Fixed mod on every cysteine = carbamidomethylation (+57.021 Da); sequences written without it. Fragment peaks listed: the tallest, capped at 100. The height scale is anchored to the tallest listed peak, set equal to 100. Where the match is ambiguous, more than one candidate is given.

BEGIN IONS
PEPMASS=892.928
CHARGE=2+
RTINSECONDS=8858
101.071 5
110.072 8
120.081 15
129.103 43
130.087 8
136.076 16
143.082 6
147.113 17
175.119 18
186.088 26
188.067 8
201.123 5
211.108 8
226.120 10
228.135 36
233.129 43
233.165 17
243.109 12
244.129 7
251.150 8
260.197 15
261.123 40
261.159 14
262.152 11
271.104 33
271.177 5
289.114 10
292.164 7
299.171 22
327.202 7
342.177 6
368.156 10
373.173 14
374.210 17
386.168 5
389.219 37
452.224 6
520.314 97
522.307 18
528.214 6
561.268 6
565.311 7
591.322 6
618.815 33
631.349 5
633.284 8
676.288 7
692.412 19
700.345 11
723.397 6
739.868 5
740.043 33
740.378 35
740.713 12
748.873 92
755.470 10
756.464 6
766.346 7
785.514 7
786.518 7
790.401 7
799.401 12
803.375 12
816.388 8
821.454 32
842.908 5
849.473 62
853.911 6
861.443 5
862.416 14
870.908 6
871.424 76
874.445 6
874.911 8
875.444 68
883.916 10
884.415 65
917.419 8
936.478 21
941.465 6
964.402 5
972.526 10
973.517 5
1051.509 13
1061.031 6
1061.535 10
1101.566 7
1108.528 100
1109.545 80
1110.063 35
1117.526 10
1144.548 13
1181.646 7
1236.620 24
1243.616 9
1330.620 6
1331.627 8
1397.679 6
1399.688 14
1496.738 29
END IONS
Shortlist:
#1 (carb)-GSTPYKGDDEGIFISR (99%)
Elemental formula: C77H117N21O28; Bonds covered: 13 of 15; From protein: Protein scribble homolog (SCRIB, Q14160); Position in protein: 747-762; Taxon: Homo sapiens; Precursor neutral mass: 1783.841 Da
Fragment assignments:
ion	m/z
y1	175.119
y2	262.152
y4	522.307
y6	692.412
y7	821.454
y8	936.478
y9	1051.509
y10	1108.528
y11	1236.620
y11^2	618.815
y12	1399.688
y12^2	700.345
y13	1496.738
y13^2	748.873
y14^2	799.401
y15^2	842.908
b2	188.067
b3	289.114
b4	386.168
b9	964.402
y13-H2O^2	739.868
y14-H2O^2	790.401
b3-H2O	271.104
b4-H2O	368.156
a3	261.123
precursor-H2O^2	883.916
precursor-NH3^2	884.415
int. PYK	389.219
int. PYKGD	561.268
Imm-F	120.081
Imm-Y	136.076

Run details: Biological source: Homo sapiens. Conditions of this sample: material: cell line; strain: SNU119. Digestion protease: trypsin. The method of fragmentation was HCD.